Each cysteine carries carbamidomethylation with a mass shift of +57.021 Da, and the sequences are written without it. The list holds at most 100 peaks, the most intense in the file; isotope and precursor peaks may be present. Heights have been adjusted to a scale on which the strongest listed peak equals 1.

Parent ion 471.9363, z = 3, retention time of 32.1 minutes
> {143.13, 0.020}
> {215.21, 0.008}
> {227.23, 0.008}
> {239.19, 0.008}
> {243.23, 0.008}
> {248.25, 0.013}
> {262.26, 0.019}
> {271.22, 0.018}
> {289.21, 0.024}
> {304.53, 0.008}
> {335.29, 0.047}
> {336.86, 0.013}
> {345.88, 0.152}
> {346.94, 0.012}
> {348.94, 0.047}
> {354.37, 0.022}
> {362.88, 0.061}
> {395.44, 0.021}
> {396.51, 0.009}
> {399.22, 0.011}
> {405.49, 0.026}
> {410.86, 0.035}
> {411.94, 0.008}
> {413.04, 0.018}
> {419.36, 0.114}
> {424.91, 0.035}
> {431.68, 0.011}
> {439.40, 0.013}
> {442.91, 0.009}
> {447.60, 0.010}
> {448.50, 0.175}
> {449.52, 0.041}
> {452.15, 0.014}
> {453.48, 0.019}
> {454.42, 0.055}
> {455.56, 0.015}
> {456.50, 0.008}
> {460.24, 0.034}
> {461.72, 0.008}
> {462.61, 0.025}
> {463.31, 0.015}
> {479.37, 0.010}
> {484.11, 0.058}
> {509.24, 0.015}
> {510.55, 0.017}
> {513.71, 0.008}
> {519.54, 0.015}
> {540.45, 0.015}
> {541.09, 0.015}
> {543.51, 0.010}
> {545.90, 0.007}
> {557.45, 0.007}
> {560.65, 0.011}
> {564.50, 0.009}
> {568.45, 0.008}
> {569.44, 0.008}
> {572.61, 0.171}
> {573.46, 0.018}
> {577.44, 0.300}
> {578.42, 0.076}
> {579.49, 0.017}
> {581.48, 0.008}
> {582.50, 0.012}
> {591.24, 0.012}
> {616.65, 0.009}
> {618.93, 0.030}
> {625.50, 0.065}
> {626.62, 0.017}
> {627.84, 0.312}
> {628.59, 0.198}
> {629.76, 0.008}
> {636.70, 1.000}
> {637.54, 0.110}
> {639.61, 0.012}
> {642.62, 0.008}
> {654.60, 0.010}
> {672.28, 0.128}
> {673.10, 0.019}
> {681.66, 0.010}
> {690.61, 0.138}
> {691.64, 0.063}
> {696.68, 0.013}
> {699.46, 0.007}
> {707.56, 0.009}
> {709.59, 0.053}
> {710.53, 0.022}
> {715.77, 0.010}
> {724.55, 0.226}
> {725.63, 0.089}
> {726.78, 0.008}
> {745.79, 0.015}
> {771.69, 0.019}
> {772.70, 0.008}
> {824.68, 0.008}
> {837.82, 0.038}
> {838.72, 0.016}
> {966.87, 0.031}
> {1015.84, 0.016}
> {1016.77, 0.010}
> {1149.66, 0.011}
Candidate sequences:
  AAQKPEVLEISTK | 0.99
Modified residues: none
Calculated mass: 1412.7875 Da
Precursor mass error: -0.3 ppm
Bonds covered: 8 of 12
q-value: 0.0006
Protein: Large ribosomal subunit protein uL13 (rplM, Q6MSQ6)
Neutral mass: 1412.787 Da
Fragment matches: y3 = 335.29, y6++ = 345.88, b7++ = 362.88, y7++ = 395.44, b8++ = 419.36, y11+++ = 424.91, y4 = 448.50, y4 iso1 = 449.52, b9++ = 484.11, y10++ = 572.61, y5 = 577.44, y5 iso1 = 578.42, b6 = 625.50, b6 iso1 = 626.62, y11-H2O++ or y11-NH3++ = 627.84, y11++ = 636.70, y12++ = 672.28, y6 = 690.61, y6 iso1 = 691.64, b7 = 724.55, b7 iso1 = 725.63, b8 = 837.82, b8 iso1 = 838.72, b9 = 966.87

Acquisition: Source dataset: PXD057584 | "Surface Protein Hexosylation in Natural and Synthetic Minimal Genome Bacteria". Species in the dataset: Mycoplasmoides genitalium G37 and Mycoplasma mycoides subsp. capri str. GM12. Experimental condition: strain: JCVI-Syn3A; material: membrane-enriched cell fraction; genotype: synthetic minimal genome; medium: SP4 medium with 3 mg/mL maltose; time: stationary phase; extract: trypsin/Lys-C digest, C18 cleanup. Protease for the digest: trypsin. Instrument | LTQ Orbitrap Velos Pro. Fragment m/z values are accurate only to about 0.5.